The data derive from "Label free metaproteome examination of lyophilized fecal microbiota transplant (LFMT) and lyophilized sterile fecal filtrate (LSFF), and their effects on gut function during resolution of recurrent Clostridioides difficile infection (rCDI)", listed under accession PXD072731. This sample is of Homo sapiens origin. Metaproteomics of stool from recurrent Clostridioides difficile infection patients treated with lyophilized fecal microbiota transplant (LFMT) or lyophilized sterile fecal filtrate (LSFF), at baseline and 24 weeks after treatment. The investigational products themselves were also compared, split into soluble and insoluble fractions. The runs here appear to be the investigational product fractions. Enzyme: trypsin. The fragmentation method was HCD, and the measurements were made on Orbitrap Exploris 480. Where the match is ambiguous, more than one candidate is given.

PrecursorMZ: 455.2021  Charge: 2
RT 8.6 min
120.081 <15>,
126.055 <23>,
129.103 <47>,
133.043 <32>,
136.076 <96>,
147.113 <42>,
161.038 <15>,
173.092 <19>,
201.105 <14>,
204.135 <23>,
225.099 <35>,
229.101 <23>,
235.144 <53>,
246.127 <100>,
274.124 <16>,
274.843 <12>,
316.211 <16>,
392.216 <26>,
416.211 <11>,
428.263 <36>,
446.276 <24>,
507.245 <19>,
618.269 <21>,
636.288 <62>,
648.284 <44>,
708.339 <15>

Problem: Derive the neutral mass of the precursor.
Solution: A neutral mass of 908.390 Da follows from (m/z − 1.00728) × 2.

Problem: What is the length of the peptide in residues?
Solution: Residues: 8.

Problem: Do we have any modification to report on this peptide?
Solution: Yes, carbamidomethylation on C1.

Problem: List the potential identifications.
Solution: C(+57.02)IEDTSGK 99%

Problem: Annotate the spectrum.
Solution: 129.103 (y1-18), 133.043 (a1), 147.113 (y1), 204.135 (y2), 246.127 (a2), 274.124 (b2), 392.216 (y4), 507.245 (y5), 618.269 (y6-18), 636.288 (y6)